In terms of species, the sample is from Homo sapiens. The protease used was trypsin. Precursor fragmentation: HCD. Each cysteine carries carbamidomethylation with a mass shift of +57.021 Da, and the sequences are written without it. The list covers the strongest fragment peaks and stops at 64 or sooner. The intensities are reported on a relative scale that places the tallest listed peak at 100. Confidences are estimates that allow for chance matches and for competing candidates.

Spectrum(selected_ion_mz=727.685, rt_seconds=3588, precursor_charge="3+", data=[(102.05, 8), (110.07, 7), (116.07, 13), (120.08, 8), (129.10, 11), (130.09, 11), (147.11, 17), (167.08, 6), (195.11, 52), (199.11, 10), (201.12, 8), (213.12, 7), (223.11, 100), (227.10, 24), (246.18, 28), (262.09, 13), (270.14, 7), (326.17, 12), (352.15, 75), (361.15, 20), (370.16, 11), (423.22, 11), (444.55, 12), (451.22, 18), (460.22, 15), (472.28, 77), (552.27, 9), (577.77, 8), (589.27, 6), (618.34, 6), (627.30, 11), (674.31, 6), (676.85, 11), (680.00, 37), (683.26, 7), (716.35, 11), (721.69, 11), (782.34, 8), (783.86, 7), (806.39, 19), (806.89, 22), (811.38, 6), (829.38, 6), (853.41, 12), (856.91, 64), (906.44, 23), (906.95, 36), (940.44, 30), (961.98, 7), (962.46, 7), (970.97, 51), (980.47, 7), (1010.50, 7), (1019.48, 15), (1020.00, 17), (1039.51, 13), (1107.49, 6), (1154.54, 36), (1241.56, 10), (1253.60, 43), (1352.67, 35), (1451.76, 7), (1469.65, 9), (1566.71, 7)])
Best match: [Acetyl]-TPEVTCVVVDVSHEDPEVK, probability 99%
Theoretical neutral mass: 2180.0307 Da
Matched intensity: 81%
Backbone bonds with an ion: 15 of 18
Neutral mass: 2180.033 Da
Order not fixed by the main ion series: C6-V7, E14-D15, P16-E17
Matched peaks:
mz,ion
147.11,y1
246.18,y2
472.28,y4
716.35,y6
853.41,y7
940.44,y8
1039.51,y9
1154.54,y10
577.77,y10++
1253.60,y11
627.30,y11++
1352.67,y12
676.85,y12++
806.39,y14++
856.91,y15++
906.44,y16++
970.97,y17++
680.00,y18+++
370.16,b3
829.38,b7
129.10,y1-H2O
130.09,y1-NH3
962.46,y17-NH3++
1010.50,y18-H2O++
223.11,b2-H2O
352.15,b3-H2O
451.22,b4-H2O
552.27,b5-H2O
116.07,a1
213.12,a2
721.69,prec-H2O+++
199.11,int. PE-CO
201.12,int. VT
227.10,int. PE
262.09,int. TC
326.17,int. PEV
361.15,int. VTC
460.22,int. VTCV
102.05,immonium E
110.07,immonium H
806.89,y14++ isotope
906.95,y16++ isotope